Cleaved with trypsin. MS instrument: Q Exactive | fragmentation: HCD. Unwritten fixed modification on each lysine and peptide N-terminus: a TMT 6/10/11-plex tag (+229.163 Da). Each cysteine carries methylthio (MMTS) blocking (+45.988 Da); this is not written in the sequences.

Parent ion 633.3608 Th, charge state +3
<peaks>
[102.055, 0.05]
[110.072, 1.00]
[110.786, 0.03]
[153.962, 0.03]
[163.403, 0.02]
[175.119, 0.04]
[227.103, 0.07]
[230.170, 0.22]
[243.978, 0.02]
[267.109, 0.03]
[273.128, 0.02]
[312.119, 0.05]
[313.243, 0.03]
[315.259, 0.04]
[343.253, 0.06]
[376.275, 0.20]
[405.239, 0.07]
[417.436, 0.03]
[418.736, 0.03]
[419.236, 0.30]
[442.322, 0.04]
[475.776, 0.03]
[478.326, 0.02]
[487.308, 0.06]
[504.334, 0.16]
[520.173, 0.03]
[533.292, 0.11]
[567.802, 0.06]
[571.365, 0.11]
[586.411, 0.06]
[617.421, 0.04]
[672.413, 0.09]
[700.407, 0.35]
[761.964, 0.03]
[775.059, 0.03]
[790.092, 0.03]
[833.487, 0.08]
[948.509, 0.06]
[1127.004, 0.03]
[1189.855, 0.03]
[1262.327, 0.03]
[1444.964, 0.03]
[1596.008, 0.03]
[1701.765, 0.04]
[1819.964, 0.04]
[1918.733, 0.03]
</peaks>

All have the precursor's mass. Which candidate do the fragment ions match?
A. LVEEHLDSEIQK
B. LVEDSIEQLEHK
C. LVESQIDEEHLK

The answer is LVEEHLDSEIQK, option A. Per candidate, the matched b and y ions number 11 for A, 4 for B and 4 for C.

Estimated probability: 0.99
Peak labels: [(376.275, "y1"), (504.334, "y2"), (617.421, "y3"), (833.487, "y5"), (343.253, "b1"), (442.322, "b2"), (571.365, "b3"), (700.407, "b4"), (419.236, "b5²⁺"), (475.776, "b6²⁺"), (533.292, "b7²⁺"), (487.308, "y2-NH3"), (567.802, "b8-H2O²⁺"), (315.259, "a1"), (672.413, "a4"), (267.109, "internal EH"), (102.055, "imm E"), (110.072, "imm H"), (230.170, "tag ion")]